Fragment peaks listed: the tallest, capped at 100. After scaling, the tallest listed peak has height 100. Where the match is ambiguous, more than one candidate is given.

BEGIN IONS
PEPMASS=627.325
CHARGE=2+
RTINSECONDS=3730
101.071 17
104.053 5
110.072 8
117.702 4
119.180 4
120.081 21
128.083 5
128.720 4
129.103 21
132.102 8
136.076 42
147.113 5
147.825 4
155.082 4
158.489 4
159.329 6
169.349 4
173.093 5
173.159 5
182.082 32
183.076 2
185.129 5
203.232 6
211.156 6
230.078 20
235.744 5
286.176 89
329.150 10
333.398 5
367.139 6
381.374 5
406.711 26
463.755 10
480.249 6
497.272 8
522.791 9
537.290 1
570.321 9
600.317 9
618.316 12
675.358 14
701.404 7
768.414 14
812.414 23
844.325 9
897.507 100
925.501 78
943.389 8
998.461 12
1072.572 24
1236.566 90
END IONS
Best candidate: KQRFDHIFY, fair, 70%; REKNFHIFY, speculative, 30%
More than one peptide fits the precursor and some of the fragments.
Measured neutral mass: 1252.635 Da
Interpreted peaks for the first candidate: y1 (182.082), y2 (329.150), b5 (675.358), b6 (812.414), b6^2 (406.711), b7 (925.501), b8 (1072.572), a7 (897.507), parent-H2O^2 (618.316), immonium Q (101.071), immonium H (110.072), immonium F (120.081), immonium Y (136.076)

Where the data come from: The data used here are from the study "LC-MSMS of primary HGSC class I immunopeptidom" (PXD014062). Biological source: Homo sapiens. The sample: material: ovarian tumor tissue; clinical group: high-grade serous ovarian carcinoma; extract: MHC class I immunoprecipitated peptides (W6/32). These peptides were analyzed without prior protease digestion. The measurements were made on Q Exactive HF.